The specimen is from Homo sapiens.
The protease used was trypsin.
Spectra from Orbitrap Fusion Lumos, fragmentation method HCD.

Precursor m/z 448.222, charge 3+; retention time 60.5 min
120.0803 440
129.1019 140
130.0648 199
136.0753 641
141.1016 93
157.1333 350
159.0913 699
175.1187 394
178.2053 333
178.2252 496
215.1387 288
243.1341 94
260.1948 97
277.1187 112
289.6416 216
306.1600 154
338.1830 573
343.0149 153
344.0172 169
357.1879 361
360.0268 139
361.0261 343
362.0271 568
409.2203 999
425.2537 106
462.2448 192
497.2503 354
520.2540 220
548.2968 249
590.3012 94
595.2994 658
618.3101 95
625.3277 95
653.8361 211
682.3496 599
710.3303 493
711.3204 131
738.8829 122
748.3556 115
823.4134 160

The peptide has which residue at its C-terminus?
R, that is, arginine.

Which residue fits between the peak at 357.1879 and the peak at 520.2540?
It works out to 163.0661, which fits tyrosine (Y) (residue mass 163.0633).

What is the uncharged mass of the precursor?
The m/z less the proton mass (1.00728), all multiplied by 3, is 1341.644 Da.

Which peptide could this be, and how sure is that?
NK(+114.04)YLDWAYR
Estimated probability: 0.99

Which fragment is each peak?
409.22 is y3+ | 159.09 is imm W | 595.30 is y4+ | 136.08 is imm Y | 338.18 is y2+ | 710.33 is y5+ | 175.12 is y1+ | 357.19 is b2+ | 520.25 is b3+ | 289.64 is y4-NH3++ | 823.41 is y6+ | 748.36 is b5+

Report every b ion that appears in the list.
b2, b3 and b5.

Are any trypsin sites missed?
No site was missed.

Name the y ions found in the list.
y1, y2, y3, y4, y5 and y6.